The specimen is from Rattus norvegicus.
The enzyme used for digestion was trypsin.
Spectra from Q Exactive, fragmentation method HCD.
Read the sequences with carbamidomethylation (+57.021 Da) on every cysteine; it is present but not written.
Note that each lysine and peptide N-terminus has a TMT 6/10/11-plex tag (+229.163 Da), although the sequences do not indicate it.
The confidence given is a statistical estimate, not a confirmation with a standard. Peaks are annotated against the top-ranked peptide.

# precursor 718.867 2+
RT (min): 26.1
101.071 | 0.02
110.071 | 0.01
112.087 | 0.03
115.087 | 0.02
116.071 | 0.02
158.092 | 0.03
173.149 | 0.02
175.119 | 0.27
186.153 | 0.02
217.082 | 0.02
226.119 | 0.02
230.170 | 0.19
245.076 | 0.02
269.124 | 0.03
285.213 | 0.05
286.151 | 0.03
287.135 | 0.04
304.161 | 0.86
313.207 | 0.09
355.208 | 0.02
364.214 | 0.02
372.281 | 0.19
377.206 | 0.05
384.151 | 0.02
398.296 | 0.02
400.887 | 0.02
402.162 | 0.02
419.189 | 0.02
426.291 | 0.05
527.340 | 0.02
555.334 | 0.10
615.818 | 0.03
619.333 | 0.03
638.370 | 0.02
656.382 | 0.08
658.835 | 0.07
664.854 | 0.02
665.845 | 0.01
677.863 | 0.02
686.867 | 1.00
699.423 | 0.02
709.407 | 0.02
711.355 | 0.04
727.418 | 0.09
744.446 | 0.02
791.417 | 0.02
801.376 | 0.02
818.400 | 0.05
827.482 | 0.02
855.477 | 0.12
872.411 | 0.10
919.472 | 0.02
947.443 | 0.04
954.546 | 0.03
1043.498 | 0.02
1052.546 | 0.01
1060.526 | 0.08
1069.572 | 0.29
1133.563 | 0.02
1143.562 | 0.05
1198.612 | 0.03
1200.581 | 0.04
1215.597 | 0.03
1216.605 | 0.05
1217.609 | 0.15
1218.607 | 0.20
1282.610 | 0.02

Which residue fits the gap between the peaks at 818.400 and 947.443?
Gap: 129.043 | Match: glutamate (E) | Residue mass: 129.043

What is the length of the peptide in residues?
It contains 10 residues.

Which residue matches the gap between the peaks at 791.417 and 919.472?
Here the gap is 128.055, a match for glutamine (Q) with its residue mass of 128.059.

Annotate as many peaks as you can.
- imm. Q, 101.071
- imm. R-NH3, 112.087
- y1-NH3, 158.092
- y1, 175.119
- cleaved tag, 230.170
- y2-H2O, 286.151
- y2-NH3, 287.135
- y2, 304.161
- b1, 377.206
- y3-NH3, 402.162
- y3, 419.189
- b2-CH4SO, 426.291
- b3-CH4SO, 555.334
- b3, 619.333
- b4-CH4SO, 656.382
- p-CH4SO^2, 686.867
- b5-CH4SO, 727.418
- b5, 791.417
- y7-NH3, 801.376
- y7, 818.400
- b6-CH4SO, 855.477
- b6, 919.472
- y8, 947.443
- b7-CH4SO, 954.546
- y9-NH3, 1043.498
- y9, 1060.526
- b8-CH4SO, 1069.572
- b8, 1133.563
- b9-CH4SO, 1198.612

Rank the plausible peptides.
M(+15.99)IETAQVDER
Estimated probability: 0.99

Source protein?
Ras-related protein Rab-21 (Rab21, Q6AXT5), residues 178 to 187.

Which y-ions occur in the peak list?
y1, y2, y3, y7, y8 and y9.

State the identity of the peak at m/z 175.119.
That's y1 at m/z 175.119, in other words the last residue (R), charge 1+.